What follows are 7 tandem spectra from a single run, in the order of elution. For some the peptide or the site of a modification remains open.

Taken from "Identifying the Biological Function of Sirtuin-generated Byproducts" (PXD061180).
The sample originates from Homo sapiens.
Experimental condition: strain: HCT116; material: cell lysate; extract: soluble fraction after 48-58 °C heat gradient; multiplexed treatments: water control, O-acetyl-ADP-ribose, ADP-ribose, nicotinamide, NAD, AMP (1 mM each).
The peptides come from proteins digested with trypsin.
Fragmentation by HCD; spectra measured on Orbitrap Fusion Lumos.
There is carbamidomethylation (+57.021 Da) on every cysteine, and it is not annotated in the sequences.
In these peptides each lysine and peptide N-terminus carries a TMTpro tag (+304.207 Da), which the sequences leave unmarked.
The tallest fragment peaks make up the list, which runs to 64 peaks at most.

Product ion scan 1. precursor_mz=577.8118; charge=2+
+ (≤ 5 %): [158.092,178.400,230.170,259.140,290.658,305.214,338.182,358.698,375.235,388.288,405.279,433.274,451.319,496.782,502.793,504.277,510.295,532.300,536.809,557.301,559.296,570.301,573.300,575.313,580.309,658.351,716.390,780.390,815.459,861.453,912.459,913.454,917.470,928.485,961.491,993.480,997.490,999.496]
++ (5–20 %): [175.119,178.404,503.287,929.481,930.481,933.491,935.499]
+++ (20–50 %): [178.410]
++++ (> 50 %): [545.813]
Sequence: QM[+15.9949]AEVTR
Estimated confidence: 80%
Fragment matches:
158.092 → y1-NH3
175.119 → y1
259.140 → y2-NH3
305.214 → tag ion
375.235 → y3
405.279 → a1
433.274 → b1
504.277 → y4
545.813 → p-CH4SO++
557.301 → y5-H2O
575.313 → y5
580.309 → b2
658.351 → y6-CH4SO
716.390 → b4-CH4SO
780.390 → b4
815.459 → b5-CH4SO
861.453 → b5-H2O

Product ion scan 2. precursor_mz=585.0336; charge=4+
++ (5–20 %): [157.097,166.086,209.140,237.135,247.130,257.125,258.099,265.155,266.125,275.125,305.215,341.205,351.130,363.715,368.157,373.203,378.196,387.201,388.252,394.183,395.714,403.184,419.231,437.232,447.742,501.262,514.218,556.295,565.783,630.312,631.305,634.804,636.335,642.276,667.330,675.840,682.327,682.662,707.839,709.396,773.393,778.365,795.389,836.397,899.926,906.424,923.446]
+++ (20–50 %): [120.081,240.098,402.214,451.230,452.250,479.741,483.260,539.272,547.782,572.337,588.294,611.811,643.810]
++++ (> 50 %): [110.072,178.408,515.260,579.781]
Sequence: M[+15.9949]PSHQGAEQQQQQHHVF
Estimated confidence: 99%
Fragment matches:
110.072 → imm. H
120.081 → imm. F
166.086 → y1
209.140 → int(HV-CO)
237.135 → int(HV)
247.130 → int(HH-CO)
257.125 → int(QQ)
265.155 → y2
266.125 → int(HQ)
275.125 → int(HH)
305.215 → tag ion
378.196 → b4-H2O++
387.201 → b4++
394.183 → int(QQH)
402.214 → y3
403.184 → int(QHH)
451.230 → b5++
452.250 → b1
479.741 → b6++
515.260 → b7++
539.272 → y4
572.337 → b3-CH4SO
579.781 → b8++
634.804 → b9-H2O++
636.335 → b3
643.810 → b9++
667.330 → y5
707.839 → b10++
709.396 → b4-CH4SO
773.393 → b4
778.365 → y6-NH3
795.389 → y6
899.926 → b13++
906.424 → y7-NH3
923.446 → y7

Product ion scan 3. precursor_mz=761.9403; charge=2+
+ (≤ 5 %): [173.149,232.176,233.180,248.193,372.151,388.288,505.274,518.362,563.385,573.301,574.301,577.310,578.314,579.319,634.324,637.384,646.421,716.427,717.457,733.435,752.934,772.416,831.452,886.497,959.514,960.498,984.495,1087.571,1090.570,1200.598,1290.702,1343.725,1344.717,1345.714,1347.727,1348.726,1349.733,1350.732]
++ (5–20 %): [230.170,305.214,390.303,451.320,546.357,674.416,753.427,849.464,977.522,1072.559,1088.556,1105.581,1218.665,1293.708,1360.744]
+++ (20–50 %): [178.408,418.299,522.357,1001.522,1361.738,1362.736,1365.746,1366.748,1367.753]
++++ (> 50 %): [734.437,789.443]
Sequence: LQQDPDAK
Estimated confidence: 99%
Fragment matches:
305.214 → tag ion
372.151 → int(QQD)
390.303 → a1
418.299 → b1
451.320 → y1
518.362 → a2
522.357 → y2
546.357 → b2
637.384 → y3
646.421 → a3
674.416 → b3
716.427 → y4-H2O
734.437 → y4
752.934 → p-H2O++
753.427 → p-NH3++
772.416 → b4-NH3
789.443 → b4
831.452 → y5-H2O
849.464 → y5
886.497 → b5
959.514 → y6-H2O
960.498 → y6-NH3
977.522 → y6
984.495 → b6-NH3
1001.522 → b6
1072.559 → b7
1087.571 → y7-H2O
1088.556 → y7-NH3
1105.581 → y7

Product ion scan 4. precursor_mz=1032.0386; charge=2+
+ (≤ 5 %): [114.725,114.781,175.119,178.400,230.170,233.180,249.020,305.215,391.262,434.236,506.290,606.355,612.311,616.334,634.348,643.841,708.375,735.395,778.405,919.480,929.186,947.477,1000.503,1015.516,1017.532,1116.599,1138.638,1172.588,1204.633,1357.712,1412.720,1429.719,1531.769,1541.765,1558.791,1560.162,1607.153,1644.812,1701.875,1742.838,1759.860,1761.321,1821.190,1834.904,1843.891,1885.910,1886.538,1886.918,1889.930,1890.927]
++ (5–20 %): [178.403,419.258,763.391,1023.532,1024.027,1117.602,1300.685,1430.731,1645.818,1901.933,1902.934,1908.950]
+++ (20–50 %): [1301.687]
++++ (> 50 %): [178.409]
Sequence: NSQEPSPQLASSVASTR
Estimated confidence: 99%
Fragment matches:
175.119 → y1
305.215 → tag ion
391.262 → a1
419.258 → b1
434.236 → y4
506.290 → b2
606.355 → a3
616.334 → b3-H2O
634.348 → b3
735.395 → a4
763.391 → b4
778.405 → y8
919.480 → a6
947.477 → b6
1023.532 → p-NH3++
1024.027 → p-NH3++ isotope
1116.599 → y11
1172.588 → b8
1300.685 → y13
1301.687 → y13 isotope
1429.719 → y14
1644.812 → y16

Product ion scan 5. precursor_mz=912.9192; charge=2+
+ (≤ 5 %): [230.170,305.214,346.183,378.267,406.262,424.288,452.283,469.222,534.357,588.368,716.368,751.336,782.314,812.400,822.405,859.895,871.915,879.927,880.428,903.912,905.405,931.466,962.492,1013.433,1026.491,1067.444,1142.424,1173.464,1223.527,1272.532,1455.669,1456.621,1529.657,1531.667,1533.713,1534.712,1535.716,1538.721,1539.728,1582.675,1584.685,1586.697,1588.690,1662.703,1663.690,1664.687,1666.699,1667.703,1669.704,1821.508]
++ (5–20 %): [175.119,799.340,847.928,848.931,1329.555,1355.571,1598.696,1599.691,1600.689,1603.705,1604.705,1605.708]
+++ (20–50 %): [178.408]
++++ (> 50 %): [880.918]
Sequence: TM[+15.9949]VCVDNSEYMR
Estimated confidence: 85%
Fragment matches:
175.119 → y1
305.214 → tag ion
378.267 → a1
406.262 → b1
469.222 → y3
588.368 → b3-CH4SO
782.314 → y6-NH3
799.340 → y6
812.400 → b4
880.918 → p-CH4SO++
903.912 → p-H2O++
962.492 → b6-CH4SO
1013.433 → y8
1026.491 → b6
1173.464 → y9
1272.532 → y10
1355.571 → y11-CH4SO
1455.669 → b10-CH4SO

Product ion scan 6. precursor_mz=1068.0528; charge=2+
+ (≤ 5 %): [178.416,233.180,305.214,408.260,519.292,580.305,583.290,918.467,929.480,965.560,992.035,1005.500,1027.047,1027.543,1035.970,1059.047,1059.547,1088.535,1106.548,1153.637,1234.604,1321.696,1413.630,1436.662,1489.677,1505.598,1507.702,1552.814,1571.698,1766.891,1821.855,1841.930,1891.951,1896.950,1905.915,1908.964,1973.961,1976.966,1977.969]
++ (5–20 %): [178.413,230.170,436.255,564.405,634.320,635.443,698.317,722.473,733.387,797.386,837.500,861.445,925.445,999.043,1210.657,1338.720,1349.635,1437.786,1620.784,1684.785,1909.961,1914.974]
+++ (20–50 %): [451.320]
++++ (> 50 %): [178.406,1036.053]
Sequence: MM[+15.9949]DVQGSTQDSAIK
Estimated confidence: 95%
Fragment matches:
305.214 → tag ion
408.260 → a1
436.255 → b1
451.320 → y1
519.292 → b2-CH4SO
564.405 → y2
583.290 → b2
634.320 → b3-CH4SO
635.443 → y3
698.317 → b3
722.473 → y4
733.387 → b4-CH4SO
797.386 → b4
837.500 → y5
861.445 → b5-CH4SO
918.467 → b6-CH4SO
925.445 → b5
965.560 → y6
1005.500 → b7-CH4SO
1036.053 → p-CH4SO++
1059.047 → p-H2O++
1059.547 → p-NH3++
1106.548 → b8-CH4SO
1153.637 → y8
1210.657 → y9
1234.604 → b9-CH4SO
1321.696 → y10-NH3
1338.720 → y10
1349.635 → b10-CH4SO
1413.630 → b10
1436.662 → b11-CH4SO
1437.786 → y11
1507.702 → b12-CH4SO
1552.814 → y12
1571.698 → b12
1620.784 → b13-CH4SO
1684.785 → b13

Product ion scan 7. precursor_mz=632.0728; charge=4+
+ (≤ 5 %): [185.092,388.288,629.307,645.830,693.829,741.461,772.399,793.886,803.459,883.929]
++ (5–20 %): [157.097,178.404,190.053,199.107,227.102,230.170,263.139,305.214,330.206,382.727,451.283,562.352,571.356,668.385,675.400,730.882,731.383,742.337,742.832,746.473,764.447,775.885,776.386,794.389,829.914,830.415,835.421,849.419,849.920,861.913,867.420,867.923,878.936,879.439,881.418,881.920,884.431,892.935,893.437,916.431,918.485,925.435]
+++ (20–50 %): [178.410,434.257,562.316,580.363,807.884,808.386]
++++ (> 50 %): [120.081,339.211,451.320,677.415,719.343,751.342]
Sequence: EQLQDM[+15.9949]GLEDLFSPEK with a sodium ion in place of a proton (+21.982 Da) (unlocalised)
Estimated confidence: 90%
Fragment matches:
120.081 → imm. F
157.097 → int(SP-CO)
185.092 → int(SP)
199.107 → int(PE-CO)
227.102 → int(PE)
305.214 → tag ion
330.206 → y3-H2O++
339.211 → y3++
382.727 → y4++
434.257 → b1
451.320 → y1
562.316 → b2
562.352 → y2-H2O
580.363 → y2
645.830 → y8++
675.400 → b3
677.415 → y3
730.882 → y10++
731.383 → y10++ isotope
764.447 → y4
803.459 → b4
829.914 → y12-CH4SO++
830.415 → y12-CH4SO++ isotope
861.913 → y12++
918.485 → b5